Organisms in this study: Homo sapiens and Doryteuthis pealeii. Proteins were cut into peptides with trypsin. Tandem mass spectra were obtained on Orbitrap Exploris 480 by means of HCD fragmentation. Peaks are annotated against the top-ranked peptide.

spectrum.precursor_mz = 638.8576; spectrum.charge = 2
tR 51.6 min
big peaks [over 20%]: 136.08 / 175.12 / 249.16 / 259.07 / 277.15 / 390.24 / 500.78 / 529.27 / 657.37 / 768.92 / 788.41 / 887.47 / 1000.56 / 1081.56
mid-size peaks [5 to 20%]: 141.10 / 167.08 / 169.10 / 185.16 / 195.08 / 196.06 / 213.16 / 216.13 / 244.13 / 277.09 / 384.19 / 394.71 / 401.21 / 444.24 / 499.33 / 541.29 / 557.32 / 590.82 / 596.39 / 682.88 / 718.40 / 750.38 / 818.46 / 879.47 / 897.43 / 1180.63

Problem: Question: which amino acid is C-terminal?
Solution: Residue: arginine (R).

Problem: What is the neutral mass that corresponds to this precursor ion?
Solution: The value is 1275.701 Da, the product of (m/z − 1.00728) and 2.

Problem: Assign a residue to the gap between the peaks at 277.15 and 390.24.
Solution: Observed 113.09, residue mass 113.08, matched to leucine or isoleucine (L/I).

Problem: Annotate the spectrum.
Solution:
175.12,y1 +R
401.21,y3 +PE
529.27,y5 +GA
657.37,y6 +K
788.41,y7 +M
394.71,y7^2
887.47,y8 +V
444.24,y8^2
1000.56,y9 +L
500.78,y9^2
557.32,y10^2 +I
277.15,b2 +YI
390.24,b3 +L
384.19,y3-17
249.16,a2
141.10,internal-AP-28
169.10,internal-AP
185.16,internal-LV-28
213.16,internal-LV
136.08,Imm-Y

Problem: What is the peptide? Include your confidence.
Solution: YILVMKGAPER
Confidence: 0.90
Other possibilities: YLLVMKGAPER, probability 0.05

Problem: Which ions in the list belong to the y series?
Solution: y1, y3, y5, y6, y7, y8, y9 and y10.

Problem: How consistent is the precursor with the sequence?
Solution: By calculation the m/z is 638.8577, which means an error of -0.2 ppm.

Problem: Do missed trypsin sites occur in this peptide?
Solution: No cut occurred after K6, so the count is 1.

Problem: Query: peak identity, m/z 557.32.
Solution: The ion observed at m/z 557.32 is y10^2. It represents the last 10 residues (ILVMKGAPER), charge 2+.